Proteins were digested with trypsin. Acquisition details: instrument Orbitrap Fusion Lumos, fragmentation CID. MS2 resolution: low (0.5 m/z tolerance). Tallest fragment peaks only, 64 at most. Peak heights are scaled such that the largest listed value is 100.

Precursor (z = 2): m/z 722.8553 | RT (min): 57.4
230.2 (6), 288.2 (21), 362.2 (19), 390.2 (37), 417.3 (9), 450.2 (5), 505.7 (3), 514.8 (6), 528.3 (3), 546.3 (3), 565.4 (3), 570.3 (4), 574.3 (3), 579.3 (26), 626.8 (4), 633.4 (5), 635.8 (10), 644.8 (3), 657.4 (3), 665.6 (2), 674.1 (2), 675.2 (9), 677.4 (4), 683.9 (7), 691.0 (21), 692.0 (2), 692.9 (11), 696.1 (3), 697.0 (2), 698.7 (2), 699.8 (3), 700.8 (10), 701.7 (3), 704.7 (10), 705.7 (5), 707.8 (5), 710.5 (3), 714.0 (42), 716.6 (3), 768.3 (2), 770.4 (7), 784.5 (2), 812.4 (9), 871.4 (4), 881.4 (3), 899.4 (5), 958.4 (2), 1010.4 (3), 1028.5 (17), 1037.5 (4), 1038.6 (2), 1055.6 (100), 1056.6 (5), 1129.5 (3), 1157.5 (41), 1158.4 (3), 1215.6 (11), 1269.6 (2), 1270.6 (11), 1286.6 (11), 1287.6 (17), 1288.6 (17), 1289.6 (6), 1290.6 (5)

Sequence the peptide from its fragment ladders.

The precursor has m/z 722.8553 and charge 2+, which gives a neutral mass of 1443.696 Da.

The y ions, taken from the C-terminus, build up from water plus a proton (19.018):
y2 288.2: +269.2 = a gap, perhaps L/I + R
y3 417.3: +129.1 = E
y5 633.4: +216.1 = a gap, perhaps D + T, or E + S
y6 770.4: +137.0 = H
y8 958.4: +188.0 = a gap, perhaps G + M, or S + T
y9 1055.6: +97.2 = P
What is left from the last y ion to MH+: 389.1 = C(+57.02) with the terminal +229.16

Starting from a proton (1.007), the b series reads from the N-terminus:
b1 390.2: +389.2 = C(+57.02) with the terminal +229.16
b3 574.3: +184.1 = a gap, perhaps A + L/I, or P + S
b4 675.2: +100.9 = T
b5 812.4: +137.2 = H
b6 899.4: +87.0 = S
b7 1028.5: +129.1 = E
b8 1157.5: +129.0 = E
b9 1270.6: +113.1 = L/I
MH+ minus water minus the last b ion: 156.1 = R

The complement of y 958.4 lies 87.0 from b 574.3: S

Assigned peptide [TMT6plex]-C[Carbamidomethyl]PSTHSEELR, theoretical mass 1443.698 Da. The mass differences alone cannot distinguish L from I.

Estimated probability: 99%
Peak assignments: 288.2 is y2 +LR, 417.3 is y3 +E, 633.4 is y5 +SE, 770.4 is y6 +H, 958.4 is y8 +ST, 1055.6 is y9 +P, 390.2 is b1 +[TMT6plex]-C[Carbamidomethyl], 574.3 is b3 +PS, 675.2 is b4 +T, 812.4 is b5 +H, 899.4 is b6 +S, 1028.5 is b7 +E, 1157.5 is b8 +E, 579.3 is b8++, 1270.6 is b9 +L, 635.8 is b9++, 1037.5 is y9-H2O, 657.4 is b4-H2O, 881.4 is b6-H2O, 1010.4 is b7-H2O, 362.2 is a1, 784.5 is a5, 1129.5 is a8, 714.0 is parent-H2O++, 1056.6 is y9 M+1, 1158.4 is b8 M+1